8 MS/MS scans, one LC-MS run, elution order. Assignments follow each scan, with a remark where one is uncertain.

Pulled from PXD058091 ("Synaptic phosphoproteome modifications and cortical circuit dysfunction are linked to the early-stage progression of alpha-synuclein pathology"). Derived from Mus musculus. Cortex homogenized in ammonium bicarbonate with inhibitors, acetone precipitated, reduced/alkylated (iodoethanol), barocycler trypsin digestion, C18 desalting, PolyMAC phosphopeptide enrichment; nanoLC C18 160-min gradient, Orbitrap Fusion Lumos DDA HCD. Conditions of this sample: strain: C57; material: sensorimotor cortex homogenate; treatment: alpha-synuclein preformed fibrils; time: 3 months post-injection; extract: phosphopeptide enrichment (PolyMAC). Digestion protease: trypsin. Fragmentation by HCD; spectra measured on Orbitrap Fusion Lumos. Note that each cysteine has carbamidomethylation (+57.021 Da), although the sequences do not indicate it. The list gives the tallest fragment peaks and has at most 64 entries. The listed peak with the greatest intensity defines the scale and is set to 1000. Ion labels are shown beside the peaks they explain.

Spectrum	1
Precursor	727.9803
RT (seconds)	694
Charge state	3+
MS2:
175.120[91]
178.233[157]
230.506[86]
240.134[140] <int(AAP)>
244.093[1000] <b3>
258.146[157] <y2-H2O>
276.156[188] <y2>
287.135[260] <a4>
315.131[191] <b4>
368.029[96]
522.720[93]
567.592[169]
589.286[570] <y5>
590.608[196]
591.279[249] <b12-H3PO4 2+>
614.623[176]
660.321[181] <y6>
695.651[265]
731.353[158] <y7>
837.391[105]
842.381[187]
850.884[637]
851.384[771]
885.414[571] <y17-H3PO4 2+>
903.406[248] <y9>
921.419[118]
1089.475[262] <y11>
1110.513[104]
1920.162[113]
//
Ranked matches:
* AGDAPS(+79.97)EEKKGEGDAAPSEEK, good
Calculated monoisotopic mass: 2180.9111 Da
Share of listed intensity explained: 55%

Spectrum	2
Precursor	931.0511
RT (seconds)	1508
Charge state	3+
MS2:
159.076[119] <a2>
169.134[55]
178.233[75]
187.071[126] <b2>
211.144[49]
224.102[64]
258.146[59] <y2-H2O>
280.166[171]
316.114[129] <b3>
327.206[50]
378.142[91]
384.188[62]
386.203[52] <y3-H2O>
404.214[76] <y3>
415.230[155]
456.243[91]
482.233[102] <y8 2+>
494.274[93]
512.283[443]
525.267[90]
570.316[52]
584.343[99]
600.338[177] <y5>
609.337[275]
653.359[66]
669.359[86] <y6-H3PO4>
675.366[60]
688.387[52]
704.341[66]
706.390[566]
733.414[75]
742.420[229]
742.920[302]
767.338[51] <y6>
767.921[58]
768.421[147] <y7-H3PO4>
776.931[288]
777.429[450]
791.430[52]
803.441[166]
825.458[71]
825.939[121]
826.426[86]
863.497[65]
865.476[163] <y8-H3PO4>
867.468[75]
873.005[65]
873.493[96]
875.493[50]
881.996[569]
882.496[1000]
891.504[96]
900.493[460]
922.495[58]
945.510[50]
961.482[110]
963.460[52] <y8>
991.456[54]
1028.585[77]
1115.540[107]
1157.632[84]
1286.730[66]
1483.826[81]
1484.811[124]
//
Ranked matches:
* DAEAGGSQSQTPGSTASS(+79.97)EPVS(+79.97)PVQEK, speculative
* DAEAGGSQSQTPGSTAS(+79.97)SEPVS(+79.97)PVQEK, speculative
* DAEAGGSQSQT(+79.97)PGSTASSEPVS(+79.97)PVQEK, speculative
* DAEAGGSQSQTPGST(+79.97)ASSEPVS(+79.97)PVQEK, speculative

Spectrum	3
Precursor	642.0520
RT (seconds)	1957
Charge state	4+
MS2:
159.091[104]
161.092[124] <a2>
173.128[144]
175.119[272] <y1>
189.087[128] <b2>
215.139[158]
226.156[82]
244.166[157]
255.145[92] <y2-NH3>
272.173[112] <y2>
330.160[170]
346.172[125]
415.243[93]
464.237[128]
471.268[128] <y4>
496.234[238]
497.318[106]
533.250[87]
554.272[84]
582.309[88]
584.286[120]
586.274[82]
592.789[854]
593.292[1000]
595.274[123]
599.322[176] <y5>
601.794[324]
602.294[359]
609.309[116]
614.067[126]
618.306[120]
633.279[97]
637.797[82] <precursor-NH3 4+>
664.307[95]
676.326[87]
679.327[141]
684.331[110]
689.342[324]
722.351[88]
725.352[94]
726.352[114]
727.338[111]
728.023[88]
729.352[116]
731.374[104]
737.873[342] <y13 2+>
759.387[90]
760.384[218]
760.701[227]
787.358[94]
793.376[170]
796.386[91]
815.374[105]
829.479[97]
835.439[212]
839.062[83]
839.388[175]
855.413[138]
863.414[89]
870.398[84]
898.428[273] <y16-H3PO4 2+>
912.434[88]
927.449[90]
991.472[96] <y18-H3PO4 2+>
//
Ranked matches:
* STPSLSVHS(+79.97)DSRPPSSTYQQAPR, fair
* STPSLS(+79.97)VHSDSRPPSSTYQQAPR, speculative

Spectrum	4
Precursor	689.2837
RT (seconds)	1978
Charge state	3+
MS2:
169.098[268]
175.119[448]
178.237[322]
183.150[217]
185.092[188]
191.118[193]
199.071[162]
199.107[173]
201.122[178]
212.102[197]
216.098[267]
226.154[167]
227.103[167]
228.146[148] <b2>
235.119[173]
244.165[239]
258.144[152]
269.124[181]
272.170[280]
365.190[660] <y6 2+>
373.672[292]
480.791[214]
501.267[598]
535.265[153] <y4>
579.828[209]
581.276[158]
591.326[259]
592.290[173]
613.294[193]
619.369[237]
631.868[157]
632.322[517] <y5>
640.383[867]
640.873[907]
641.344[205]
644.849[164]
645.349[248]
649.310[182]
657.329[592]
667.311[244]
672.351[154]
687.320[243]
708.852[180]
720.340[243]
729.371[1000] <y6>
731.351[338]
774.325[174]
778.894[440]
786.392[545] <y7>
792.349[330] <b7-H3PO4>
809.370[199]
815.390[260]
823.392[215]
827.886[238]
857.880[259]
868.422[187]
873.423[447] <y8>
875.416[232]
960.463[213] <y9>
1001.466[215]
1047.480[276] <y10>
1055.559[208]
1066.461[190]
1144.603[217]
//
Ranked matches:
* RASQS(+79.97)S(+79.97)LESSSGPPCIRS, tentative
* RAS(+79.97)QSS(+79.97)LESSSGPPCIRS, speculative
* RAS(+79.97)QS(+79.97)SLESSSGPPCIRS, speculative

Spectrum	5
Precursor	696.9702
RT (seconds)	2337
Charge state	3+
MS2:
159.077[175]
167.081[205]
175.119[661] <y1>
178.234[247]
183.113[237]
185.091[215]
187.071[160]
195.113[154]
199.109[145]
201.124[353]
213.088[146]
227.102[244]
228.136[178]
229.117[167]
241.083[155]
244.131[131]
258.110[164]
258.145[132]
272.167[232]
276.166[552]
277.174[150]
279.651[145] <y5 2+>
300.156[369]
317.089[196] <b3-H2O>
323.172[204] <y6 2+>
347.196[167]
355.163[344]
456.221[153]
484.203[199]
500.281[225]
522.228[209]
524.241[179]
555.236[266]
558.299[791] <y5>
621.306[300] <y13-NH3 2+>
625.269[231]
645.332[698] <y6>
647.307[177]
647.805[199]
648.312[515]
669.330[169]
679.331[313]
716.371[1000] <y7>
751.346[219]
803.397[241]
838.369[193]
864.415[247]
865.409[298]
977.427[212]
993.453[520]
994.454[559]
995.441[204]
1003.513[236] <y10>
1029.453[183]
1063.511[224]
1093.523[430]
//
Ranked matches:
* SCSIDTS(+79.97)PGTSSLASPASQR, speculative
* S(+79.97)CSIDTSPGTSSLASPASQR, speculative
* SCS(+79.97)IDTSPGTSSLASPASQR, speculative
* SCSIDT(+79.97)SPGTSSLASPASQR, speculative

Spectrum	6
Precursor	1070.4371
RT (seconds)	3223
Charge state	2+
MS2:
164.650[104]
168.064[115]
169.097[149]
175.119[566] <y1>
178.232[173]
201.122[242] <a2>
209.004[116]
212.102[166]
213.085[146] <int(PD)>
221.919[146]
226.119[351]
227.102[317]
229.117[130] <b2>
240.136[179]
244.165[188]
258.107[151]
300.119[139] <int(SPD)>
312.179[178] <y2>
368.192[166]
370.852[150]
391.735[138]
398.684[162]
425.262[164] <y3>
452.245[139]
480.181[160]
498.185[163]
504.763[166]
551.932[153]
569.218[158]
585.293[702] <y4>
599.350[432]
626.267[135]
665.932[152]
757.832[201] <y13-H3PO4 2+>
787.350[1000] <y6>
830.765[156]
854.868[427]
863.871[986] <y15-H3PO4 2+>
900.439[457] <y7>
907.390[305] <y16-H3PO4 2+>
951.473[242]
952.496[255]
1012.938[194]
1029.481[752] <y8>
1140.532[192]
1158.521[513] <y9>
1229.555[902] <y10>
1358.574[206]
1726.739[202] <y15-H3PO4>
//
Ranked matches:
* EVSPDS(+79.97)SEAEELSDCLHR, tentative
* EVSPDSS(+79.97)EAEELSDCLHR, tentative

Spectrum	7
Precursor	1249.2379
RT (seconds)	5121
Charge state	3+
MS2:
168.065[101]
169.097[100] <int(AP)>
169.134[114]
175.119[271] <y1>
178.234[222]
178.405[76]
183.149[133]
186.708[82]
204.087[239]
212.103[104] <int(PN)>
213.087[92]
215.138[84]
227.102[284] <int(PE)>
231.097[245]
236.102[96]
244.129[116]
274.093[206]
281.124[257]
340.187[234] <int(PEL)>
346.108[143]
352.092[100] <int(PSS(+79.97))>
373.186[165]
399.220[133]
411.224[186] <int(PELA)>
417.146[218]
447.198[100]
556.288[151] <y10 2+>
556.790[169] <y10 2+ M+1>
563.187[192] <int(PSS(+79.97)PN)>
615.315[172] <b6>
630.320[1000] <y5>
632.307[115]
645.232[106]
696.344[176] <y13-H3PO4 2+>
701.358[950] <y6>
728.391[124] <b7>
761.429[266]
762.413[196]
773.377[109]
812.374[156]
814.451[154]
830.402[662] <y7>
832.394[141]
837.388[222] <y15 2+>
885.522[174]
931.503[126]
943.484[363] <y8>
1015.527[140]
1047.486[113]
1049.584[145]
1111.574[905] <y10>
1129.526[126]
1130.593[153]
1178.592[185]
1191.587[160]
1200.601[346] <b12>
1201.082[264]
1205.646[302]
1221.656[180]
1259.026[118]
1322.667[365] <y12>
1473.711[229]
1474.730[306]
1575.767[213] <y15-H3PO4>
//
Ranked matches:
* GFPELALGTQDAGSEGAADDVAPSS(+79.97)PNPALEAPTQER, fair
* GFPELALGTQDAGSEGAADDVAPS(+79.97)SPNPALEAPTQER, speculative

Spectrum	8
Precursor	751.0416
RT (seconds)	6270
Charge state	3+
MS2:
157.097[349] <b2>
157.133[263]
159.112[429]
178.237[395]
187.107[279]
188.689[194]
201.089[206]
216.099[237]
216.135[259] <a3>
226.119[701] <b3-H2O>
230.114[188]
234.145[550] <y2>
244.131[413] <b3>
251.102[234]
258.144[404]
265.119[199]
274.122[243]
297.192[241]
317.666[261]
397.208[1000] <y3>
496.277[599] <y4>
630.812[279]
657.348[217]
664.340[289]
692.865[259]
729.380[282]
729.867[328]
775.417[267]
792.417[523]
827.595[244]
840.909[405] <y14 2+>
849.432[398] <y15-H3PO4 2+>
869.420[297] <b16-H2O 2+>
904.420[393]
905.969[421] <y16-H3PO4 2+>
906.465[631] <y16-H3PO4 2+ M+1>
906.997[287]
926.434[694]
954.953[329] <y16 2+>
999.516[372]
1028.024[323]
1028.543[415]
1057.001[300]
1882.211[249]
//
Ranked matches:
* VGSVLDSRVS(+79.97)VDSNLFVYSK, tentative
* VGSVLDSRVSVDS(+79.97)NLFVYSK, speculative
* VGSVLDS(+79.97)RVSVDSNLFVYSK, speculative